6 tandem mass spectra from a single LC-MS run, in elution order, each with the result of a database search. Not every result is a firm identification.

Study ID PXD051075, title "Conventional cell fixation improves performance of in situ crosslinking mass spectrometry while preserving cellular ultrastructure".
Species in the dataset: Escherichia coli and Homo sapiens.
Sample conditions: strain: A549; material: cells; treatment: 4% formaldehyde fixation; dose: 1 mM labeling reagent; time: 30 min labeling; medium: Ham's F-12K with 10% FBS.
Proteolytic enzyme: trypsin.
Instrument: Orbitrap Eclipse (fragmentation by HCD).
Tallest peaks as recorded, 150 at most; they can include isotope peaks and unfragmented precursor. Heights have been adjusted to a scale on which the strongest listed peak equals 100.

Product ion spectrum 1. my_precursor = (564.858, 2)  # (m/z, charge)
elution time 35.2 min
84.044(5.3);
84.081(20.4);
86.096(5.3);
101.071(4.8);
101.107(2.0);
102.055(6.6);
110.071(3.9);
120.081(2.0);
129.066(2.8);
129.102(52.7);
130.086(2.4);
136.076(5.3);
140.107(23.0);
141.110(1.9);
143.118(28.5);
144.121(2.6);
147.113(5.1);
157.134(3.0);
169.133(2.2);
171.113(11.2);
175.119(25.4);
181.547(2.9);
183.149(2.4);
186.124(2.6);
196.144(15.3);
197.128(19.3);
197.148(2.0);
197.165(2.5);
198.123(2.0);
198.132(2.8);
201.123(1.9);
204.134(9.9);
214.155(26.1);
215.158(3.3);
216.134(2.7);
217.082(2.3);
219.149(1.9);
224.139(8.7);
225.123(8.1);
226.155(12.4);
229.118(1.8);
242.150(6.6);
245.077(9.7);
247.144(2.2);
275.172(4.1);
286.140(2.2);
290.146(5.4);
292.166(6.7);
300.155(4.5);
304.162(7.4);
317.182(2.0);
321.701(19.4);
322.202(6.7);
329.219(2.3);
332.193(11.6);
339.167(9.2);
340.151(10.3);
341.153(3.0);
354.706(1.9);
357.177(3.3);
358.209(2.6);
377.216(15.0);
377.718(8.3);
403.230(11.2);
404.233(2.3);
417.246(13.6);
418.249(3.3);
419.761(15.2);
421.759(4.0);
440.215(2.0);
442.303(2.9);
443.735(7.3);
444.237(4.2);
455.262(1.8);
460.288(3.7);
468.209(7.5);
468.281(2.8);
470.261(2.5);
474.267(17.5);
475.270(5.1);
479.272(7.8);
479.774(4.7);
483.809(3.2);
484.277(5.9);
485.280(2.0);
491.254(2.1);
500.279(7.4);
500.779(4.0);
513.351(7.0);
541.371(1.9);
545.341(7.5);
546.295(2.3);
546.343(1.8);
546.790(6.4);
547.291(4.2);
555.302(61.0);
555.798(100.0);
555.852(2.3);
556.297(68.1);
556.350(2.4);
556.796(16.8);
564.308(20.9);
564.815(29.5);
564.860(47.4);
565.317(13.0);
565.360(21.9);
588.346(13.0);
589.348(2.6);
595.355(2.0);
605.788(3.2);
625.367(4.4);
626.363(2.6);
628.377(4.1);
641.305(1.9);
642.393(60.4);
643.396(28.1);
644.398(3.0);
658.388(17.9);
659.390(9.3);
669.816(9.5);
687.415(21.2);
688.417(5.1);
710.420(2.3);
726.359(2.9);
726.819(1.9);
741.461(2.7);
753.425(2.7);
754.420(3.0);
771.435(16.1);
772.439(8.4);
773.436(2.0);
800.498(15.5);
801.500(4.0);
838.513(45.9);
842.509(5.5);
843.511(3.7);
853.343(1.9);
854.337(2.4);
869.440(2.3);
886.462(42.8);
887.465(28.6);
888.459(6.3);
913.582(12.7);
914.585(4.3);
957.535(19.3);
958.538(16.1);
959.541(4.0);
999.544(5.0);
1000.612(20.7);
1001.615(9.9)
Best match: KSLLVQTK[Propionyl]R (prob. 40%)
Explained peaks: 175.119 is y_1 +R, 460.288 is y_3 +TK[Propionyl], 588.346 is y_4 +Q, 687.415 is y_5 +V, 800.498 is y_6 +L, 913.582 is y_7 +L, 1000.612 is y_8 +S, 216.134 is b_2 +KS, 329.219 is b_3 +L, 442.303 is b_4 +L, 541.371 is b_5 +V, 198.123 is b_2-18, 101.107 is a_1, 555.852 is prec-18^2, 556.350 is prec-17^2, 564.860 is prec^2, 84.044 is immonium Q-17, 84.081 is immonium K-17, 86.096 is immonium L/I, 101.071 is immonium Q, 565.360 is prec^2 13C, 589.348 is y_4 13C, 688.417 is y_5 13C, 801.500 is y_6 13C, 914.585 is y_7 13C, 1001.615 is y_8 13C

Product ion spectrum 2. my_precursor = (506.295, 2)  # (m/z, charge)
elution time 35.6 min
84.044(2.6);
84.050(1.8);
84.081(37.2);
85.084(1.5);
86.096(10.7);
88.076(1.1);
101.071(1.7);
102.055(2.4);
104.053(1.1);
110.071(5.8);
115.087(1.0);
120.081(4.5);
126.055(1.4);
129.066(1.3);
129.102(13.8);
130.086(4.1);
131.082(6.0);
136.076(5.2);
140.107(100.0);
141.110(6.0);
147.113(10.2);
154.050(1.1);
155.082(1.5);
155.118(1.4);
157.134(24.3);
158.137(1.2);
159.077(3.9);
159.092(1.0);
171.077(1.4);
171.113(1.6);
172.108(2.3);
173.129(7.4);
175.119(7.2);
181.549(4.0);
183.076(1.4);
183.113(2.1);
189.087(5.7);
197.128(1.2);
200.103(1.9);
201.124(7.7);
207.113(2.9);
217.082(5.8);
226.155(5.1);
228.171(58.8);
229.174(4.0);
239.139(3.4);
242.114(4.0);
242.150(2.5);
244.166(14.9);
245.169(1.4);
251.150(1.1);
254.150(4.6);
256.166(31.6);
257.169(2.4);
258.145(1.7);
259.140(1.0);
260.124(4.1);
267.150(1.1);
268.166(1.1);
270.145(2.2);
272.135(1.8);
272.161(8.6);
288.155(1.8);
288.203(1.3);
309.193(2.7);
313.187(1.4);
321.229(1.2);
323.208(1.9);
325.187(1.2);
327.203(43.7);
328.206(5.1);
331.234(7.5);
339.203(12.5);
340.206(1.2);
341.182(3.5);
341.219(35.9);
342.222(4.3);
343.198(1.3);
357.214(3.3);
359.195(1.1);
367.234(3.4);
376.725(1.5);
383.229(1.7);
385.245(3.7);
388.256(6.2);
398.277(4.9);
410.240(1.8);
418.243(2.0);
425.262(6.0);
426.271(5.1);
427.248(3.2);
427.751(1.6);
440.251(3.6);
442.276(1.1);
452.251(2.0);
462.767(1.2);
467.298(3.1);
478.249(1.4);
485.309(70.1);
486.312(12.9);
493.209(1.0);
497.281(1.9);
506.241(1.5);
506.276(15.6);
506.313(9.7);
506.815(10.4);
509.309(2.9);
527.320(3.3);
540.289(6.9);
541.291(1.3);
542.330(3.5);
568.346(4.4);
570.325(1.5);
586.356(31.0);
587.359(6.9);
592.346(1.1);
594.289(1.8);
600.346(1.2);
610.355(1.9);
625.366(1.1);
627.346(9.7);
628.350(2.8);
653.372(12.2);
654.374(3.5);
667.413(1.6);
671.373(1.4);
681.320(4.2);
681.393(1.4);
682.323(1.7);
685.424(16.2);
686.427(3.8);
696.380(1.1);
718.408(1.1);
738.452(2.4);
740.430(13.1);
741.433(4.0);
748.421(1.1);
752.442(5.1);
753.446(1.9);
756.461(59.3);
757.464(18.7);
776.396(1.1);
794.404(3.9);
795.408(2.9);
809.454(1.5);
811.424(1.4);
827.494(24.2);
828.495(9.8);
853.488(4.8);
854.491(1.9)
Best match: K[Propionyl]SLGTQPPK (prob. 90%)
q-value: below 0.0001 | Protein's organism: Homo sapiens
Explained peaks: 147.113 is y_1 +K, 244.166 is y_2 +P, 341.219 is y_3 +P, 570.325 is y_5 +TQ, 627.346 is y_6 +G, 740.430 is y_7 +L, 272.161 is b_2 +K[Propionyl]S, 385.245 is b_3 +L, 671.373 is b_6 +GTQ, 129.102 is y_1-18, 130.086 is y_1-17, 226.155 is y_2-18, 323.208 is y_3-18, 452.251 is y_4-17, 809.454 is y_8-18, 254.150 is b_2-18, 367.234 is b_3-18, 157.134 is a_1, 84.044 is immonium Q-17, 84.081 is immonium K-17, 86.096 is immonium L/I, 101.071 is immonium Q, 85.084 is immonium K-17 13C, 158.137 is a_1 13C, 245.169 is y_2 13C, 342.222 is y_3 13C, 628.350 is y_6 13C, 741.433 is y_7 13C

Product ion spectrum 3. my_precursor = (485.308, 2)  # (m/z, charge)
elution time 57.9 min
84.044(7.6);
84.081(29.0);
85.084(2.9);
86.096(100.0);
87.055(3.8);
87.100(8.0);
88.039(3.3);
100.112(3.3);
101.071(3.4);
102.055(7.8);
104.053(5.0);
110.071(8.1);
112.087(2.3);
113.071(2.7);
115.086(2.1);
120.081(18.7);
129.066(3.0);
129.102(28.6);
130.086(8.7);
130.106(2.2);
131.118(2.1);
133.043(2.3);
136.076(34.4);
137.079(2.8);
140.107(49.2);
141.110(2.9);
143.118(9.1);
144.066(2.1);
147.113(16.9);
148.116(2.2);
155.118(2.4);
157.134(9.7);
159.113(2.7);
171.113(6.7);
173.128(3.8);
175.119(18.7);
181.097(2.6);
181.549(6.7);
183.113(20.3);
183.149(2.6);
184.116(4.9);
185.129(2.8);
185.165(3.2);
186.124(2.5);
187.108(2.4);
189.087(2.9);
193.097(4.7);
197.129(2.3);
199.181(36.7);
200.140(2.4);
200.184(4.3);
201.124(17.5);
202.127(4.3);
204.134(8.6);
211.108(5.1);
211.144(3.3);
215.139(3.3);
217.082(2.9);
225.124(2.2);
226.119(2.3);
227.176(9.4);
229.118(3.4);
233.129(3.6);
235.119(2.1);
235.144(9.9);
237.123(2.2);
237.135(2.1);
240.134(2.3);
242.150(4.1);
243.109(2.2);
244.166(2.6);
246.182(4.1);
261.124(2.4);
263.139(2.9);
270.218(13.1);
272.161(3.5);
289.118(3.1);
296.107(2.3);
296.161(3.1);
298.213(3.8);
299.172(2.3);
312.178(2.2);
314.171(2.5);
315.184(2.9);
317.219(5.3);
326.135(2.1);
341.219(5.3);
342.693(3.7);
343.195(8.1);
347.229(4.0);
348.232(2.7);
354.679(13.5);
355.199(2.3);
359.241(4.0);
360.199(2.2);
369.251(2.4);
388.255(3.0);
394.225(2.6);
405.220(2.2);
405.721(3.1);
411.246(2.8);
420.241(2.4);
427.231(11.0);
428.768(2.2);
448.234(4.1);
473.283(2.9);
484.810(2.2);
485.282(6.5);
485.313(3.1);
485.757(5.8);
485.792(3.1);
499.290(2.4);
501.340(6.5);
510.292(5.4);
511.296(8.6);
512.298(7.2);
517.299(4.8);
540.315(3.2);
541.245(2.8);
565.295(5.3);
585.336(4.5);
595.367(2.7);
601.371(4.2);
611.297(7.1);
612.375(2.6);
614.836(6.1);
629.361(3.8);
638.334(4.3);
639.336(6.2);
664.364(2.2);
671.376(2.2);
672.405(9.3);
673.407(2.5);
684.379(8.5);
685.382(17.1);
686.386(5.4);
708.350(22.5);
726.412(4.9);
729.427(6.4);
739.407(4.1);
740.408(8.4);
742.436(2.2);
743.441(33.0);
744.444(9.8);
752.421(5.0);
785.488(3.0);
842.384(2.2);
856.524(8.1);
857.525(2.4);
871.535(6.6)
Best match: LLNQK[Propionyl]LGK (prob. 90%)
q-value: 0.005 | Protein's organism: Homo sapiens
Explained peaks: 147.113 is y_1 +K, 204.134 is y_2 +G, 317.219 is y_3 +L, 501.340 is y_4 +K[Propionyl], 743.441 is y_6 +NQ, 856.524 is y_7 +L, 428.768 is y_7^2, 227.176 is b_2 +LL, 341.219 is b_3 +N, 129.102 is y_1-18, 130.086 is y_1-17, 186.124 is y_2-18, 187.108 is y_2-17, 612.375 is y_5-17, 726.412 is y_6-17, 199.181 is a_2, 427.231 is internal NQK[Propionyl], 540.315 is internal LNQK[Propionyl], 84.044 is immonium Q-17, 84.081 is immonium K-17, 86.096 is immonium L/I, 87.055 is immonium N, 101.071 is immonium Q, 85.084 is immonium K-17 13C, 87.100 is immonium L/I 13C, 130.106 is y_1-18 13C, 148.116 is y_1 13C, 200.184 is a_2 13C, 744.444 is y_6 13C, 857.525 is y_7 13C

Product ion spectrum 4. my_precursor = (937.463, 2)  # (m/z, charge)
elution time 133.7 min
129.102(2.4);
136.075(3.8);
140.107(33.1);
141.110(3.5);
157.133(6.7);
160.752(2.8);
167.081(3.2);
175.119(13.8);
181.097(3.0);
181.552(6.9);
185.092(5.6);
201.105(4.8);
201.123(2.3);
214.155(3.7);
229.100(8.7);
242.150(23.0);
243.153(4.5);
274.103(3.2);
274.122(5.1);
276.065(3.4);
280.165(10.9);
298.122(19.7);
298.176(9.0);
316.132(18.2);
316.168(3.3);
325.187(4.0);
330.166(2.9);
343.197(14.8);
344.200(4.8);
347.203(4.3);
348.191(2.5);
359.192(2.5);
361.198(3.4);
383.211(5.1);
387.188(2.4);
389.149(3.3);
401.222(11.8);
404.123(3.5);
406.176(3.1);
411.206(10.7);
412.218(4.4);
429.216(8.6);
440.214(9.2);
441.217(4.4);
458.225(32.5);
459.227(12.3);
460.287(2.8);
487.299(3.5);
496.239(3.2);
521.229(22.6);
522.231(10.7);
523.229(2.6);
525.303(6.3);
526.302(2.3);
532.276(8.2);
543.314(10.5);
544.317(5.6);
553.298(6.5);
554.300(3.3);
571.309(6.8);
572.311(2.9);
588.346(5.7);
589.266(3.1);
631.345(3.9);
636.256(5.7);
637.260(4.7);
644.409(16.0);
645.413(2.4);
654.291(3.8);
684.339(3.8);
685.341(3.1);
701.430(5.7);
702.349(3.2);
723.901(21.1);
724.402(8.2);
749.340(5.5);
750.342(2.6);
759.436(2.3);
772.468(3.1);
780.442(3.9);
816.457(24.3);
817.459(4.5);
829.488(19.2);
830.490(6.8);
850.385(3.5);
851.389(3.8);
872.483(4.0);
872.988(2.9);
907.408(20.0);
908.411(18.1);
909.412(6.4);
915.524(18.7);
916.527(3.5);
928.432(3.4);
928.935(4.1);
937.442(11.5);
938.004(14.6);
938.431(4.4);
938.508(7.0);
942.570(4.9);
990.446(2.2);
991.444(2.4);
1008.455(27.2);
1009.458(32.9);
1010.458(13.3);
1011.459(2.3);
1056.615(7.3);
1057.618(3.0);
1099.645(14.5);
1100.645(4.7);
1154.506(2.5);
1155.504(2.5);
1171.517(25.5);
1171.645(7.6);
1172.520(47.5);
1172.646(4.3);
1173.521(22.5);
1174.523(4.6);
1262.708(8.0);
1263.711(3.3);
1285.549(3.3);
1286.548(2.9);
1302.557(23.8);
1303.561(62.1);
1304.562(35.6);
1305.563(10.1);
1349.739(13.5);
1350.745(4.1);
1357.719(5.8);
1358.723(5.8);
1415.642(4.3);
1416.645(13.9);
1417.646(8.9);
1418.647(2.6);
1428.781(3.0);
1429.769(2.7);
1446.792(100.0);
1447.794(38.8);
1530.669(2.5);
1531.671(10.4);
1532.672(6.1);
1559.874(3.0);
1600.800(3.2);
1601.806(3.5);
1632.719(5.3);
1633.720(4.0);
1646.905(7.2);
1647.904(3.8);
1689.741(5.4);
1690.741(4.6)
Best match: IC[Carbamidomethyl]DQWDNLGALTQK[Propionyl]R (prob. 40%)
Explained peaks: 175.119 is y_1 +R, 487.299 is y_3 +QK[Propionyl], 588.346 is y_4 +T, 701.430 is y_5 +L, 772.468 is y_6 +A, 829.488 is y_7 +G, 942.570 is y_8 +L, 1056.615 is y_9 +N, 1171.645 is y_10 +D, 1357.719 is y_11 +W, 1600.800 is y_13 +DQ, 274.122 is b_2 +IC[Carbamidomethyl], 389.149 is b_3 +D, 830.490 is y_7 13C, 1057.618 is y_9 13C, 1172.646 is y_10 13C, 1358.723 is y_11 13C, 1601.806 is y_13 13C

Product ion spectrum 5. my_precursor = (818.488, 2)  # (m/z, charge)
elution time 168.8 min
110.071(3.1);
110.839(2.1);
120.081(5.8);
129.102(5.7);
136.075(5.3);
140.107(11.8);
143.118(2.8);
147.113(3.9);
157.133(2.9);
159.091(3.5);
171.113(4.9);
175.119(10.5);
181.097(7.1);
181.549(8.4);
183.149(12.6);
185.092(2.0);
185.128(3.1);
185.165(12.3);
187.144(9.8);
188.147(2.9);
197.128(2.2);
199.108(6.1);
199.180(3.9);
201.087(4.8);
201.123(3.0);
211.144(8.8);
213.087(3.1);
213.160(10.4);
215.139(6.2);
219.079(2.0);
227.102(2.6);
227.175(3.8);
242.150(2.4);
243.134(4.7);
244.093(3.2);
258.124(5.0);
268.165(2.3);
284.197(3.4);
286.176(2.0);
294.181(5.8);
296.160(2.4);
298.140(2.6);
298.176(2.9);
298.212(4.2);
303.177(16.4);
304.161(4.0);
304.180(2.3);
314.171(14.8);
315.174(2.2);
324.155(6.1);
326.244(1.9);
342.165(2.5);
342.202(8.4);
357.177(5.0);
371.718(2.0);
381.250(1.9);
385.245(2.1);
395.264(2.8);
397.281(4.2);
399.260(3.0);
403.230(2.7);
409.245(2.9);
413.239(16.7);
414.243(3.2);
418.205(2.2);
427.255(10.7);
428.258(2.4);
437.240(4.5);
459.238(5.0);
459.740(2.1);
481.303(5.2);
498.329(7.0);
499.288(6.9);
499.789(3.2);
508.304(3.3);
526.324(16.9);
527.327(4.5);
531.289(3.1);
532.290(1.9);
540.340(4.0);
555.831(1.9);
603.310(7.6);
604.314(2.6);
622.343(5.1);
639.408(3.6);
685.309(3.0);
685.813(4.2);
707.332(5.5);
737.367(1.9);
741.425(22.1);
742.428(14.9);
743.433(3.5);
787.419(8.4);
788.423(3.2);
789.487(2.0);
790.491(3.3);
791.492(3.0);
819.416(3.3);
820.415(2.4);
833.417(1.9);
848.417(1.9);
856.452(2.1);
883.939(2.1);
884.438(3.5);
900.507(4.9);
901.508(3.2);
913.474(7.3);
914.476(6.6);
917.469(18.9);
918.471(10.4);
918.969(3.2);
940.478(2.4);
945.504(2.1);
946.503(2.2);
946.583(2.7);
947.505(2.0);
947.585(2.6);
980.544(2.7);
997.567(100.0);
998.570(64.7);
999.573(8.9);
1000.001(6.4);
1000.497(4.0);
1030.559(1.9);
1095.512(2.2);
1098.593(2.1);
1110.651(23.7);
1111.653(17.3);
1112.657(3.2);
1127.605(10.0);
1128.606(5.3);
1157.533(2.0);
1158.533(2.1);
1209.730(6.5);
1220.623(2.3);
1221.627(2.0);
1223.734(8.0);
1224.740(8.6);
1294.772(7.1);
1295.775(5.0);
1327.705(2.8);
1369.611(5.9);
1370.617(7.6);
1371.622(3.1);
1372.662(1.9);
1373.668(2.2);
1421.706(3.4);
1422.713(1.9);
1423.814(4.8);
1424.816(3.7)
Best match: VLEALLPLK[Propionyl]GLEER (prob. 90%)
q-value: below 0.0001 | Protein's organism: Homo sapiens
Explained peaks: 175.119 is y_1 +R, 304.161 is y_2 +E, 603.310 is y_5 +GLE, 900.507 is y_7 +LK[Propionyl], 997.567 is y_8 +P, 499.288 is y_8^2, 1110.651 is y_9 +L, 555.831 is y_9^2, 1223.734 is y_10 +L, 1294.772 is y_11 +A, 1423.814 is y_12 +E, 213.160 is b_2 +VL, 342.202 is b_3 +E, 413.239 is b_4 +A, 526.324 is b_5 +L, 639.408 is b_6 +L, 980.544 is y_8-17, 185.165 is a_2, 385.245 is a_4, 498.329 is a_5, 296.160 is internal LEA-18, 298.212 is internal ALL, 314.171 is internal LEA, 395.264 is internal PLK[Propionyl], 427.255 is internal LEAL, 315.174 is internal LEA 13C, 414.243 is b_4 13C, 428.258 is internal LEAL 13C, 499.789 is y_8^2 13C, 527.327 is b_5 13C, 604.314 is y_5 13C, 901.508 is y_7 13C, 998.570 is y_8 13C, 999.573 is y_8 13C2, 1111.653 is y_9 13C, 1112.657 is y_9 13C2, 1224.740 is y_10 13C, 1295.775 is y_11 13C, 1424.816 is y_12 13C

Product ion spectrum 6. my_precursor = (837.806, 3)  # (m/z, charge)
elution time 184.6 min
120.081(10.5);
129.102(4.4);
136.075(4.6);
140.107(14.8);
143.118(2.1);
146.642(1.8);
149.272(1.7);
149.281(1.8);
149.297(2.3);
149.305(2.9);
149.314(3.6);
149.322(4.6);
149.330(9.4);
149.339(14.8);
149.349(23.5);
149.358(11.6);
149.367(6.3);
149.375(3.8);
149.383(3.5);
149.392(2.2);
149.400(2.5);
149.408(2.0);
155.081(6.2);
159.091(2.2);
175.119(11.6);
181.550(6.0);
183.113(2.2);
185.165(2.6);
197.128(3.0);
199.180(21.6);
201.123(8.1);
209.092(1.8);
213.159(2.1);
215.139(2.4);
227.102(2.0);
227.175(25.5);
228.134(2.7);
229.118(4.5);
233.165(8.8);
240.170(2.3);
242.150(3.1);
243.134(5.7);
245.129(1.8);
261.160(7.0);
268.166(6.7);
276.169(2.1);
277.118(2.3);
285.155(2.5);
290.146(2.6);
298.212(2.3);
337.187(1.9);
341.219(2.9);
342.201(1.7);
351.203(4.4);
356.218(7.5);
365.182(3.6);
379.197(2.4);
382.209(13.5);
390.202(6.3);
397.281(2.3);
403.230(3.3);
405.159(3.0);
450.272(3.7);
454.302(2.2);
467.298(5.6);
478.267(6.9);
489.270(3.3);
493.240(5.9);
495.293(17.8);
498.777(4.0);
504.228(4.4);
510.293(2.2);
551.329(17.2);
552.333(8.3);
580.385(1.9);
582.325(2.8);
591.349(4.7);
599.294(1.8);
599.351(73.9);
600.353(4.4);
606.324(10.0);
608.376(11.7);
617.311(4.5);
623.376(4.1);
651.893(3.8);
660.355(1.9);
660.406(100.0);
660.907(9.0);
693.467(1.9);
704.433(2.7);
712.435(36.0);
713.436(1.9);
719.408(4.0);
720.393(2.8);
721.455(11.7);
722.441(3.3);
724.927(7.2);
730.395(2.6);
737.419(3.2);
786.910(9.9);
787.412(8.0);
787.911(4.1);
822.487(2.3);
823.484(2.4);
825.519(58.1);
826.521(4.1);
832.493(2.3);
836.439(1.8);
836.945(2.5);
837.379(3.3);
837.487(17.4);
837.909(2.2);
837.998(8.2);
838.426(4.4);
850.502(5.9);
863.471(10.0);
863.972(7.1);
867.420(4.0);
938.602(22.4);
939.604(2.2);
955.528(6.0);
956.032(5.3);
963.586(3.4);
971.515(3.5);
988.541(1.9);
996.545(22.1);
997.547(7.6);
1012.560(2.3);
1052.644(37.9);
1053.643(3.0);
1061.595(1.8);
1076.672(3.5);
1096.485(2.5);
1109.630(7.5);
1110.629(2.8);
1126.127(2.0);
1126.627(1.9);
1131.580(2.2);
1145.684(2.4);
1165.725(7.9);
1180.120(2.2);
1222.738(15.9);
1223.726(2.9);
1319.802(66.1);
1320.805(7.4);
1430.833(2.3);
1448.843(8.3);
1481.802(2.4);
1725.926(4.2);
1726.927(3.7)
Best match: FLEVIK[Propionyl]PFC[Carbamidomethyl]VILPEIQKPER (prob. 40%)
Explained peaks: 175.119 is y_1 +R, 996.545 is y_8, 498.777 is y_8^2, 1109.630 is y_9 +L, 1481.802 is y_12 +C[Carbamidomethyl]VI, 1725.926 is y_14 +PF, 863.471 is y_14^2, 955.528 is y_15^2 +K[Propionyl], 1126.127 is y_18^2 +EVI, 261.160 is b_2 +FL, 390.202 is b_3 +E, 489.270 is b_4 +V, 233.165 is a_2, 120.081 is immonium F, 863.972 is y_14^2 13C, 956.032 is y_15^2 13C, 997.547 is y_8 13C, 1110.629 is y_9 13C, 1126.627 is y_18^2 13C, 1726.927 is y_14 13C